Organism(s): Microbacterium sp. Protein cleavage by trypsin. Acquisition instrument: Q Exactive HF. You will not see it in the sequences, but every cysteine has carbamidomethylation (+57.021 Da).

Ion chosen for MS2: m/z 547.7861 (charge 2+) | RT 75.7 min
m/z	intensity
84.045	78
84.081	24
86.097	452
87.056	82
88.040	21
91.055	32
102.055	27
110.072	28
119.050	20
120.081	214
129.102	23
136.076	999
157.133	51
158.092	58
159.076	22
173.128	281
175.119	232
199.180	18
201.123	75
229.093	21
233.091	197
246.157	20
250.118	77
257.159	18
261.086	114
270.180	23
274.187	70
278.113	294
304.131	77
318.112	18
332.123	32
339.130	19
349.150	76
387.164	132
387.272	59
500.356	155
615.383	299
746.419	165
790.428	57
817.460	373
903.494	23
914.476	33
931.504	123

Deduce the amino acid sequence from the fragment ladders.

Neutral precursor mass: 1093.558 Da, from m/z 547.7861 at charge 2+.

y series from the C-terminal end, starting value H2O + H+ (19.018):
y1 175.119: +156.101 = R
y2 274.187: +99.068 = V
y3 387.272: +113.085 = L/I
y4 500.356: +113.084 = L/I
y5 615.383: +115.027 = D
y6 746.419: +131.036 = M
y7 817.460: +71.041 = A
y8 931.504: +114.044 = N
From the last y ion up to MH+: 163.06 = Y

b ions: N-terminus first, starting mass one proton (1.007):
b2 278.113: +277.106 = a gap (could be N + Y, in either order)
b3 349.150: +71.037 = A

YNAMDLLVR is the matched peptide, and its calculated mass is 1093.559 Da. The ladders do not distinguish L from I.

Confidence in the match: high, 99%
Peak labels: 86.10: imm L/I, 87.06: imm N, 88.04: imm D, 136.08: imm Y, 158.09: y1-NH3, 175.12: y1, 250.12: a2, 257.16: y2-NH3, 261.09: b2-NH3, 274.19: y2, 278.11: b2, 318.11: int. AMD, 332.12: b3-NH3, 349.15: b3, 387.27: y3, 500.36: y4, 615.38: y5, 746.42: y6, 817.46: y7, 914.48: y8-NH3, 931.50: y8